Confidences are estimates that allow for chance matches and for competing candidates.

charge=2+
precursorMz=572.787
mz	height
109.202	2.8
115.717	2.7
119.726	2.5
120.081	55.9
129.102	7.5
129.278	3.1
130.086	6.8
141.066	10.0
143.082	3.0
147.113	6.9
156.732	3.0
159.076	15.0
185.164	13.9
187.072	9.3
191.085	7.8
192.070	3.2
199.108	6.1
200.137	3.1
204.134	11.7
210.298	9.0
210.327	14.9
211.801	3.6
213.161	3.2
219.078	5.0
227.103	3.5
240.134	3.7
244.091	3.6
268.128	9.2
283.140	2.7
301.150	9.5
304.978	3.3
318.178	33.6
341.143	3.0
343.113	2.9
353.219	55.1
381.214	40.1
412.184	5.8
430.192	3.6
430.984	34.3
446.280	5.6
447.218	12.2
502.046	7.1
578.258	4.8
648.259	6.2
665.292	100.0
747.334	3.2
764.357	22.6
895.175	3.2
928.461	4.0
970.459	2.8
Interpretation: (pyro)-QGVLVSMENGK (99%)
Share of listed intensity explained: 64%
Bonds covered: 8 of 10
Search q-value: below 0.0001
From protein: Large ribosomal subunit assembly factor BipA (bipA, O07631)
Measured neutral mass: 1143.559 Da
Annotated peaks: y1-H2O 129.102, y1-NH3 130.086, a2 141.066, y1 147.113, VL-CO internal 185.164, SM-CO internal 191.085, y2 204.134, VL internal 213.161, SM internal 219.078, a3 240.134, EN internal 244.091, b3 268.128, y3-NH3 301.150, y3 318.178, a4 353.219, b4 381.214, y4-NH3 430.192, y4 447.218, y5 578.258, y6-NH3 648.259, y6 665.292, y7-NH3 747.334, y7 764.357

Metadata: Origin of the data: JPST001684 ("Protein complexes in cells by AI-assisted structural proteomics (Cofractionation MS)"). Sampled organism(s): Bacillus subtilis subsp. subtilis str. 168. Recorded for this sample: strain: 168. Proteins were digested with trypsin. Source instrument: Q Exactive.